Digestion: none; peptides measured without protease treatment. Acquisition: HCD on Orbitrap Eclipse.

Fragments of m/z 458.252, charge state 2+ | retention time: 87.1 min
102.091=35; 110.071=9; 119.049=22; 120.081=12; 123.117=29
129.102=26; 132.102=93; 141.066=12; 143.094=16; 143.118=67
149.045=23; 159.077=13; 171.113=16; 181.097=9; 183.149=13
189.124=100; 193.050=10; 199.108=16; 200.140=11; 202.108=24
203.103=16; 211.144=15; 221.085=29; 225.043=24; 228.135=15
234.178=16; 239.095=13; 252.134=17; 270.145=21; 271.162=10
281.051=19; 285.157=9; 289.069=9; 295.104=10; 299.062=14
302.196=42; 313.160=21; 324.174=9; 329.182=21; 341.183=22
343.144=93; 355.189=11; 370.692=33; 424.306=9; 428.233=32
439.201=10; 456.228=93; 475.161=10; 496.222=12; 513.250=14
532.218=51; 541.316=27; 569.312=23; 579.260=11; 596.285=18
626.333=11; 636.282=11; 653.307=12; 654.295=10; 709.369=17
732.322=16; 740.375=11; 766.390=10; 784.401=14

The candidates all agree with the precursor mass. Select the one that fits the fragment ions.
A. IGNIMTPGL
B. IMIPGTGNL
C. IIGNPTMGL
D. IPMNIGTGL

D - IPMNIGTGL.

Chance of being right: 99%
Marked peaks: 132.102 y1, 171.113 y2-H2O, 183.149 a2, 189.124 y2, 211.144 b2, 285.157 internal NIG, 324.174 b3-H2O, 329.182 y4-H2O, 343.144 internal PMN, 428.233 a4, 439.201 b4-NH3, 456.228 b4, 513.250 internal PMNIG, 541.316 a5, 569.312 b5, 626.333 b6, 709.369 b7-H2O, 766.390 b8-H2O, 784.401 b8